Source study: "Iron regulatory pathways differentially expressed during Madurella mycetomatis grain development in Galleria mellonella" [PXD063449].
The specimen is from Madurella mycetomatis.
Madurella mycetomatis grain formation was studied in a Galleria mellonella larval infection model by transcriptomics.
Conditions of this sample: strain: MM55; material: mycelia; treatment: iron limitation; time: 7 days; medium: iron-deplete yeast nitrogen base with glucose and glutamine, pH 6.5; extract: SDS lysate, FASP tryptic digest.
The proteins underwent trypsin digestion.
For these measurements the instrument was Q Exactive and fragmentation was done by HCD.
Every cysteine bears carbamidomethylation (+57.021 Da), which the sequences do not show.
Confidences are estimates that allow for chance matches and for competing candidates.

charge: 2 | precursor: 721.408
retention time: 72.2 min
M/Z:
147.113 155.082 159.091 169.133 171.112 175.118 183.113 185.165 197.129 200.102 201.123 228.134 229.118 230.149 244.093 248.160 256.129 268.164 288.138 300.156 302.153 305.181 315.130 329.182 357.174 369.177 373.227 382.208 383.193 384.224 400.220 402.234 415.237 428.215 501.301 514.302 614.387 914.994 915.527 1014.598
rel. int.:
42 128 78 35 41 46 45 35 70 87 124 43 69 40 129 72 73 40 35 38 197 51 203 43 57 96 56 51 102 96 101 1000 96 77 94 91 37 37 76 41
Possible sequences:
  AGADLVGMILVPGTK: almost certain
Modified residues: none | Elemental formula: C64H112N16O19S | Explained intensity: 79% | Bond coverage: 10 of 14 | Source protein: Multifunctional tryptophan biosynthesis protein (MMYC01_204301, A0A175W6V1) | Residues: 543-557 | Order not shown by the fragments: A1-A3, G7-I9
Peaks accounted for: 402.234 y4, 315.130 b4, 302.153 internal GMI, 244.093 internal GAD, 155.082 internal PG, 201.123 internal DL-CO, 400.220 a5, 384.224 y4-H2O, 415.237 internal GMIL, 501.301 y5, 200.102 b3, 428.215 b5, 915.527 y9, 256.129 internal PGT, 248.160 y2, 197.129 internal VP, 229.118 internal DL, 357.174 internal GADL, 305.181 y3, 147.113 y1, 1014.598 y10, 230.149 y2-H2O, 300.156 internal ADL, 614.387 y6, 288.138 internal VGM, 169.133 internal VP-CO